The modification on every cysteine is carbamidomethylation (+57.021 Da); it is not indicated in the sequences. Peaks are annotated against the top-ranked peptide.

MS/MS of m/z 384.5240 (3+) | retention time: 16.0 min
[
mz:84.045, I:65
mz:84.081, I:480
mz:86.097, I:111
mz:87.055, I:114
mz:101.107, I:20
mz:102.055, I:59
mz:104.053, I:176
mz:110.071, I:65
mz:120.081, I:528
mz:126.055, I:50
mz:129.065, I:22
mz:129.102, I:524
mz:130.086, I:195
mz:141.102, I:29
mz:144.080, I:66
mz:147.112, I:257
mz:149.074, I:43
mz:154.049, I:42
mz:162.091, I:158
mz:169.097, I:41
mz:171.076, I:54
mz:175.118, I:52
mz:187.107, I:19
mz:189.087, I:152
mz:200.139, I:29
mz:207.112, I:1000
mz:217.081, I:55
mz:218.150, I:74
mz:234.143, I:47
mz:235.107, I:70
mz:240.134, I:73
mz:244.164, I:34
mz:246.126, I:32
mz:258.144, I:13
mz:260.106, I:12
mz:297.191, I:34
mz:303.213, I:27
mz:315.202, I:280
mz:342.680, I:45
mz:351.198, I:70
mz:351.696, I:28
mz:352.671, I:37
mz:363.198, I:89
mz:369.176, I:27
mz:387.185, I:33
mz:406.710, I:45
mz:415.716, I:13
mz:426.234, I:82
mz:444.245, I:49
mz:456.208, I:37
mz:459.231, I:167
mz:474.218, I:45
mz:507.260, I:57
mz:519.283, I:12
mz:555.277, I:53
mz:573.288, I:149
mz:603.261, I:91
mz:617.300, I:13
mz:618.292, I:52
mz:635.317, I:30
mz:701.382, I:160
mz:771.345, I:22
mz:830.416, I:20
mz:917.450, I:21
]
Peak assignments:
mz,ion
84.045,imm(E-H2O)
84.081,imm(K-NH3)
101.107,imm(K)
102.055,imm(E)
120.081,imm(F)
129.102,y1-H2O+
130.086,y1-NH3+
141.102,internal-PA-CO
147.112,y1+
169.097,internal-PA
189.087,internal-SE-CO
200.139,y2-H2O+
207.112,a2+
217.081,internal-SE
218.150,y2+
235.107,b2+
240.134,internal-EK-H2O
258.144,internal-EK
297.191,y3-H2O+
315.202,y3+
342.680,y6-NH3++
351.198,y6++
369.176,internal-EKE-H2O
387.185,internal-EKE
406.710,y7-H2O++
415.716,y7++
426.234,y4-H2O+
444.245,y4+
459.231,y8++
474.218,internal-SEKE
555.277,y5-H2O+
573.288,y5+
701.382,y6+
830.416,y7+
917.450,y8+
Putative peptide: SFSEKEEPAK
Confidence in the match: 99%
PTMs: none; Molecular formula: C50H78N12O19; Theoretical neutral mass: 1150.5506 Da; Error: -0.4 ppm; Matched intensity: 76%; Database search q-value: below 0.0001; Neutral mass: 1150.550 Da; Order not fixed by the main ion series: S1-F2

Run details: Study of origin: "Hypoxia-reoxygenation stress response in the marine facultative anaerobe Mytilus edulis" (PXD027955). The sample was taken from Mytilus edulis. Sample details: material: digestive gland mitochondria; extract: phosphoprotein enrichment; treatment: hypoxia-reoxygenation (10 min anoxia, 15 min reoxygenation). Peptides were produced with trypsin as the protease. Mass spectrometer used: Q Exactive.